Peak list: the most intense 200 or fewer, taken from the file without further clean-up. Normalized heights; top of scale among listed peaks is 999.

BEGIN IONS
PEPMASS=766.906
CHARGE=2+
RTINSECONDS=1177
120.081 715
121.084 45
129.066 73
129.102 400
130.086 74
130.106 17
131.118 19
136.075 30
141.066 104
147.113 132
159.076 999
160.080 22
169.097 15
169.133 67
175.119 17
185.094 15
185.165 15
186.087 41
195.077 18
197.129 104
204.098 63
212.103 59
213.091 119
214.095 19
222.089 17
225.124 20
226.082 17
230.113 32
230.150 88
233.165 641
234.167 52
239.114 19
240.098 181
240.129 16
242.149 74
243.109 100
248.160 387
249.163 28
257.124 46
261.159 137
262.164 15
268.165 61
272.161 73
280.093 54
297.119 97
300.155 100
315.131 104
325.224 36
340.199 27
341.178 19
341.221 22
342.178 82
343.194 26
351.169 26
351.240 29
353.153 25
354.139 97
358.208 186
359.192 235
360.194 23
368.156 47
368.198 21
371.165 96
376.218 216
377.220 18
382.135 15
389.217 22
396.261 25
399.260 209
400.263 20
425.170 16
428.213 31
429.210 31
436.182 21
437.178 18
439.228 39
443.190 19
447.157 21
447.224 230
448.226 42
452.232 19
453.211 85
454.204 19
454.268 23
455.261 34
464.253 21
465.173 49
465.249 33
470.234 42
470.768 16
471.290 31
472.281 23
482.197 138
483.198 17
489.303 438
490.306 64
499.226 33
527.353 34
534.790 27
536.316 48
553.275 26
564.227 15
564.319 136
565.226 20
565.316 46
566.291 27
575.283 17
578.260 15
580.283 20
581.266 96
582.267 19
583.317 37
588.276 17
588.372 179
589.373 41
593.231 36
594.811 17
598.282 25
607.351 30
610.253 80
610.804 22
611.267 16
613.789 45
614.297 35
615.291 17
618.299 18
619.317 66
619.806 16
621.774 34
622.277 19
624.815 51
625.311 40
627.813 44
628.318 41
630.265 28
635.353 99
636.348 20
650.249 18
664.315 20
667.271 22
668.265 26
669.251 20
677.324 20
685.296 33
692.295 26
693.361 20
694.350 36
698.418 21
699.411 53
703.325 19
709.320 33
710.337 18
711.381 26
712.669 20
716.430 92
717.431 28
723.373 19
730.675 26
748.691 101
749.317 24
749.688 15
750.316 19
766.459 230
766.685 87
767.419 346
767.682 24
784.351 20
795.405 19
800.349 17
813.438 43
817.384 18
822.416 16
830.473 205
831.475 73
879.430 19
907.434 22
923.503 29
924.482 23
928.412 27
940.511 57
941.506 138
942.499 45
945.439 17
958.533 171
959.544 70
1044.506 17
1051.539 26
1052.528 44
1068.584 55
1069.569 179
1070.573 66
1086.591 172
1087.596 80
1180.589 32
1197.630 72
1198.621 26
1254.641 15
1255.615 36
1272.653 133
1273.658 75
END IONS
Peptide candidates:
* FLE(+57.02)QQNQVLQTK (confidence 90%)
Backbone bonds with an ion: 10 of 11
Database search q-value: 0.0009
Neutral mass: 1531.797 Da
Peak annotations: 120.081 is immonium F, 121.084 is immonium F iso1, 129.102 is y1-H2O, 130.086 is y1-NH3, 130.106 is y1-H2O iso1, 147.113 is y1, 212.103 is internal-QT-H2O, 230.113 is internal-QT, 230.150 is y2-H2O, 233.165 is a2, 234.167 is a2 iso1, 242.149 is internal-LQ, 243.109 is internal-QN, 248.160 is y2, 249.163 is y2 iso1, 257.124 is internal-QQ, 261.159 is b2, 262.164 is b2 iso1, 272.161 is internal-LE(+57.02)-CO, 297.119 is internal-E(+57.02)Q-H2O, 300.155 is internal-LE(+57.02), 315.131 is internal-E(+57.02)Q, 342.178 is internal-NQV, 358.208 is y3-H2O, 359.192 is y3-NH3, 360.194 is y3-NH3 iso1, 371.165 is internal-QQN, 376.218 is y3, 377.220 is y3 iso1, 428.213 is internal-LE(+57.02)Q, 429.210 is b3-H2O, 443.190 is internal-E(+57.02)QQ, 447.224 is b3, 448.226 is b3 iso1, 455.261 is internal-NQVL, 470.234 is internal-QNQV, 470.768 is y8-H2O++, 471.290 is y4-H2O, 472.281 is y4-NH3, 489.303 is y4, 490.306 is y4 iso1, 499.226 is internal-QQNQ, 534.790 is y9-H2O++, 575.283 is b4, 588.372 is y5, 589.373 is y5 iso1, 698.418 is y6-H2O, 716.430 is y6, 717.431 is y6 iso1, 817.384 is b6, 830.473 is y7, 831.475 is y7 iso1, 928.412 is b7-NH3, 941.506 is y8-NH3, 945.439 is b7, 958.533 is y8, 959.544 is y8 iso1, 1044.506 is b8, 1068.584 is y9-H2O, 1069.569 is y9-NH3, 1070.573 is y9-NH3 iso1, 1086.591 is y9, 1087.596 is y9 iso1, 1254.641 is y10-H2O, 1272.653 is y10, 1273.658 is y10 iso1

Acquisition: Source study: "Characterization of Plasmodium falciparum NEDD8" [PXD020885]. Source organism: Saccharomyces cerevisiae. Sample conditions: strain: BY4741; material: anti-HA immunoprecipitate of cell lysate; genotype: rub1 deletion expressing HA-tagged P. falciparum NEDD8; treatment: anti-HA immunoprecipitation; medium: YPD; extract: in-gel tryptic digest. enzyme=trypsin. Data were collected with HCD fragmentation on Q Exactive HF.